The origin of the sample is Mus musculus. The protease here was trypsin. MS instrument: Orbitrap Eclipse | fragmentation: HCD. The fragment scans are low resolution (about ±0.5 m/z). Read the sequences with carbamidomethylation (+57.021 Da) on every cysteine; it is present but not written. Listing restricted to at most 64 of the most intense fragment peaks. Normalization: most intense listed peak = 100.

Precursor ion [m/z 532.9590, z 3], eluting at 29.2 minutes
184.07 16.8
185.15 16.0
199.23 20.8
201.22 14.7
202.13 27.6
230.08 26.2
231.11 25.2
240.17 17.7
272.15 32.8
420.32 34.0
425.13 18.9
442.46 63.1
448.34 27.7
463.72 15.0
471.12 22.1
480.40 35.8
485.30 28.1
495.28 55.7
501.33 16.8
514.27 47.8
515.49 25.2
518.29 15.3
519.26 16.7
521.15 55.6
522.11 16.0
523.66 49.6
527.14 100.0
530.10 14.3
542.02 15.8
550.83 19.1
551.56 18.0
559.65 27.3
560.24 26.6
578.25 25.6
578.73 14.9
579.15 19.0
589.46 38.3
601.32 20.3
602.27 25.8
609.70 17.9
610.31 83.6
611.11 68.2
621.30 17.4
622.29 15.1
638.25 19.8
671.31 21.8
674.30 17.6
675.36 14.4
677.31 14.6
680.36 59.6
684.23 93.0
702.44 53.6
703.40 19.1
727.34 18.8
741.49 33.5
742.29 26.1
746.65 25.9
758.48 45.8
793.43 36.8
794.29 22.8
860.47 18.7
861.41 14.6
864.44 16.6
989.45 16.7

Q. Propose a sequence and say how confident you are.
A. RVFSVIHSNDPVAR
Probability: 99%
Could also be: none found

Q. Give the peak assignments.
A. prec-H2O³⁺ (527.14) | y4 (442.46) | b9²⁺ (521.15) | b6 (702.44) | y7 (758.48) | b5 (589.46) | b7²⁺ (420.32) | y8²⁺ or y12³⁺ (448.34) | b10²⁺ (578.25) | y6 or y12²⁺ (671.31) | b6 iso1 (703.40) | b8²⁺ (463.72)

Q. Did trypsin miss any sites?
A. Total missed: 1 (after R1).

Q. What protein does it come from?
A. Integrator complex subunit 7 (Ints7, Q7TQK1), residues 106 to 119.

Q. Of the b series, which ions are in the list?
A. b5, b6, b7, b8, b9 and b10.

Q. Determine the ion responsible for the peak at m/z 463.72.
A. The ion b8²⁺ gives the peak at m/z 463.72; it corresponds to the first 8 residues (RVFSVIHS), charge 2+.